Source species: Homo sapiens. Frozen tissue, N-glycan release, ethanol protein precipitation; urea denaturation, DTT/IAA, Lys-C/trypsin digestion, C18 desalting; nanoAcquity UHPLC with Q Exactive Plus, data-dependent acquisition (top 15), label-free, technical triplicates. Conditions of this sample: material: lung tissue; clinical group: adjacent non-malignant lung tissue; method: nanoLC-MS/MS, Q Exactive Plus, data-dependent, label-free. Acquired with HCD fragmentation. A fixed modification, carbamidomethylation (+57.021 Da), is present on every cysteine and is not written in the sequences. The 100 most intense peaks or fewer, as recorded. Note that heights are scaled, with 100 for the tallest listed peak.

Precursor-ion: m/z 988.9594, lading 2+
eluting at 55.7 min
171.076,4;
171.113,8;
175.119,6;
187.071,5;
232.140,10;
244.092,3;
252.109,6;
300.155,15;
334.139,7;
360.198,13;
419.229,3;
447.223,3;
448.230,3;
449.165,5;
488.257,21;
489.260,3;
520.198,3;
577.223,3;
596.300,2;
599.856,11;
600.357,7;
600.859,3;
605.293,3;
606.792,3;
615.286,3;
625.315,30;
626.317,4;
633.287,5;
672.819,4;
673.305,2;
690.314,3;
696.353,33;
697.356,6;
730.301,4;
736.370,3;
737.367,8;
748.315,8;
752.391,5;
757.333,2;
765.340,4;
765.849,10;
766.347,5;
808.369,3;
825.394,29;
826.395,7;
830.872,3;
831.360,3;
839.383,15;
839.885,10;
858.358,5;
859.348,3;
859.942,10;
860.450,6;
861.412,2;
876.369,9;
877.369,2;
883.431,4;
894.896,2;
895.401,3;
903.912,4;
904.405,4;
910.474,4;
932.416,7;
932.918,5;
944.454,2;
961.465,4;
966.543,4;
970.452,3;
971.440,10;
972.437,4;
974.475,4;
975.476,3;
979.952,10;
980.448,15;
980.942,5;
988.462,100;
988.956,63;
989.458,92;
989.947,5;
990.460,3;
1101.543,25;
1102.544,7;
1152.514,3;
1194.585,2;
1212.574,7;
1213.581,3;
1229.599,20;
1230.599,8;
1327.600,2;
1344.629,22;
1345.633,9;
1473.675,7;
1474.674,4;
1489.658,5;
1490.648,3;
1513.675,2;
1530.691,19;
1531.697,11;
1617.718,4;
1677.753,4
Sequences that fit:
* LGEFGEDQIYEAHQQGR (prob. 0.99)
Calculated monoisotopic mass: 1975.9024 Da
Error: +0.9 ppm
Matched intensity: 75%
From protein: Marginal zone B- and B1-cell-specific protein (MZB1, Q8WU39)
Protein's organism: Homo sapiens
Precursor neutral mass: 1975.904 Da
Order taken from the database: I9-Y10
Fragment annotation:
175.12: y1
232.14: y2
360.20: y3
488.26: y4
625.32: y5
696.35: y6
825.39: y7
1101.54: y9
1229.60: y10
1344.63: y11
672.82: y11 2+
1473.68: y12
1530.69: y13
765.85: y13 2+
1677.75: y14
839.38: y14 2+
903.91: y15 2+
932.42: y16 2+
171.11: b2
300.16: b3
447.22: b4
633.29: b6
748.32: b7
876.37: b8
1152.51: b10
1489.66: b13
1617.72: b14
808.37: y7-NH3
970.45: y8-H2O
1212.57: y10-NH3
606.79: y10-NH3 2+
1327.60: y11-NH3
1513.68: y13-NH3
757.33: y13-NH3 2+
830.87: y14-NH3 2+
894.90: y15-H2O 2+
730.30: b7-H2O
858.36: b8-H2O
859.35: b8-NH3
971.44: b9-H2O
419.23: a4
605.29: a6
979.95: parent-H2O 2+
980.45: parent-NH3 2+
988.96: parent 2+
187.07: internal GE
244.09: internal DQ
334.14: internal GEF
449.17: internal FGED
489.26: y4 13C
626.32: y5 13C
697.36: y6 13C
766.35: y13 2+ 13C
826.40: y7 13C
839.89: y14 2+ 13C
877.37: b8 13C
895.40: y15-H2O 2+ 13C
932.92: y16 2+ 13C
972.44: b9-H2O 13C
980.94: parent-NH3 2+ 13C
989.46: parent 2+ 13C
1102.54: y9 13C
1213.58: y10-NH3 13C
1230.60: y10 13C
1345.63: y11 13C
1474.67: y12 13C
1531.70: y13 13C